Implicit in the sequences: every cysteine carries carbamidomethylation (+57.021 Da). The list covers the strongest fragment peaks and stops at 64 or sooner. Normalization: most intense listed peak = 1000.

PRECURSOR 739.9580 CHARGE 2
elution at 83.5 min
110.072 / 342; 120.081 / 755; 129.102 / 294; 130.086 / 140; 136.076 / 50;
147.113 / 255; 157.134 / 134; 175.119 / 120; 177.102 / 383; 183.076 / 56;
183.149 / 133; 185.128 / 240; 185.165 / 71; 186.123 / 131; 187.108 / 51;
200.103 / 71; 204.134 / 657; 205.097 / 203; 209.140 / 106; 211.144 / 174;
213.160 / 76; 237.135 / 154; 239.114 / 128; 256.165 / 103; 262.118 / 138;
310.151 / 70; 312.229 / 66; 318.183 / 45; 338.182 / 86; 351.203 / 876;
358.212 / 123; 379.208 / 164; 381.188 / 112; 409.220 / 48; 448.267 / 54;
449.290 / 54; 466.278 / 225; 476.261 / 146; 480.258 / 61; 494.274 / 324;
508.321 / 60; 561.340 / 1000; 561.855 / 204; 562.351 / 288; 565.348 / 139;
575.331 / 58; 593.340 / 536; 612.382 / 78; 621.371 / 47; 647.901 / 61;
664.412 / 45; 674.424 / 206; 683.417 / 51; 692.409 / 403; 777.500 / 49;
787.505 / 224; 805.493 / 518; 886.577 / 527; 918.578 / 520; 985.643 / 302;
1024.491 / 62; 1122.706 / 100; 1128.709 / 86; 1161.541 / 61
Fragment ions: 561.340 = y5, 351.203 = y3, 120.081 = F immonium, 204.134 = y2, 593.340 = b6, 886.577 = y8, 918.578 = b9, 805.493 = b8, 692.409 = b7, 177.102 = internal-FG-CO, 110.072 = H immonium, 494.274 = b5, 985.643 = y9, 129.102 = y1-H2O, 147.113 = y1, 185.128 = b2, 466.278 = a5, 787.505 = y7, 674.424 = y6, 561.855 = y10²⁺, 205.097 = internal-FG, 211.144 = internal-IP, 237.135 = internal-HV, 476.261 = b5-H2O, 130.086 = y1-NH3, 565.348 = a6, 157.134 = a2, 183.149 = internal-IP-CO, 186.123 = y2-H2O, 239.114 = internal-TH, 358.212 = internal-PIF, 381.188 = internal-AATH, 209.140 = internal-HV-CO, 256.165 = b3, 1122.706 = y10, 338.182 = internal-THV, 1128.709 = b11, 612.382 = y11²⁺, 213.160 = internal-VI, 185.165 = internal-VI-CO, 310.151 = internal-ATH, 312.229 = internal-VVI, 647.901 = y12²⁺, 508.321 = b10²⁺, 575.331 = b6-H2O, 449.290 = internal-HVVI, 683.417 = y13²⁺, 187.108 = y2-NH3, 777.500 = a8, 409.220 = internal-ATHV, 318.183 = internal-IFG, 664.412 = a7
Ranked matches:
1. LAATHVVIIPIFGK - 0.99
Modified residues: none | Molecular formula: C72H119N17O16 | Calculated mass: 1477.9021 Da | Precursor error: -0.4 ppm | Share of listed intensity explained: 91% | Bond coverage: 13 of 13 | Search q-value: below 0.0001 | Protein: Proline--tRNA ligase (proS, Q1CXV1) | Species: Myxococcus xanthus | Neutral mass: 1477.901 Da

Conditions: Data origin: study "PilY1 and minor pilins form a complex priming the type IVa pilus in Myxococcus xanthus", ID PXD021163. Sample origin: Myxococcus xanthus DK 1622. Enzyme used for proteolysis: trypsin. Note that the instrument was Q Exactive.